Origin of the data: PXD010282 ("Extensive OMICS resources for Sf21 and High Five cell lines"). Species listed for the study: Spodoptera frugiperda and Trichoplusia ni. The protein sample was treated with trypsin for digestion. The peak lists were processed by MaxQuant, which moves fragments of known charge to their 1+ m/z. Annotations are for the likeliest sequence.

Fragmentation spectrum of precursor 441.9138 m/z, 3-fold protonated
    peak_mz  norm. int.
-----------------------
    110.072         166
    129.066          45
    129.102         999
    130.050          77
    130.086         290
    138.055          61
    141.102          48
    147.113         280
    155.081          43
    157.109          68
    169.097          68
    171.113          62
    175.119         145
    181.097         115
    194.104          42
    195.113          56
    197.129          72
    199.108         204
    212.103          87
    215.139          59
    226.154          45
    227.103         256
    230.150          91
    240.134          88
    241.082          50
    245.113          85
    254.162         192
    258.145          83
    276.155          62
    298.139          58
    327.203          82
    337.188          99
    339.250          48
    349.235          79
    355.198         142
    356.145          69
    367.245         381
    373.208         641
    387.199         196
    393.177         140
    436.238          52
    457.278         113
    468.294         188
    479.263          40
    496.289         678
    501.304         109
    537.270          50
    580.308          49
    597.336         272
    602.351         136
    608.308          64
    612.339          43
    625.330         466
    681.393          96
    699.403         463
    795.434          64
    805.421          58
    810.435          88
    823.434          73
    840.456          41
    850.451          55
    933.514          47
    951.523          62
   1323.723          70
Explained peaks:
- y1, 147.113
- y2, 276.155
- y3, 373.208
- y4, 501.304
- y5, 602.351
- y6, 699.403
- b2, 254.162
- b3, 367.245
- b4, 496.289
- b5, 625.330
- b7, 823.434
- b8, 951.523
- y1-H2O, 129.102
- y1-NH3, 130.086
- y2-H2O, 258.145
- y3-H2O, 355.198
- y6-H2O, 681.393
- y7-H2O, 810.435
- b3-H2O, 349.235
- b3-H2O 2+, 175.119
- b4-NH3, 479.263
- b4-NH3 2+, 240.134
- b5-NH3, 608.308
- b7-H2O, 805.421
- b8-H2O, 933.514
- b10-H2O 2+, 580.308
- a3, 339.250
- a4, 468.294
- a5, 597.336
- a7, 795.434
- precursor-NH3 3+, 436.238
- precursor, 1323.723
- internal PT-CO, 171.113
- internal PT-H2O, 181.097
- internal PT, 199.108
- internal KP, 226.154
- internal EP, 227.103
- internal TK, 230.150
- internal PTK, 327.203
- internal EEP, 356.145
Match: RPLEEPTKPEK
Estimated confidence: firm
Modifications: none | Formula: C58H98N16O19 | Intensity explained: 80% | Cleavages seen: 9 of 10 | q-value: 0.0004 | Precursor neutral mass: 1322.720 Da | Order not fixed by the main ion series: R1-P2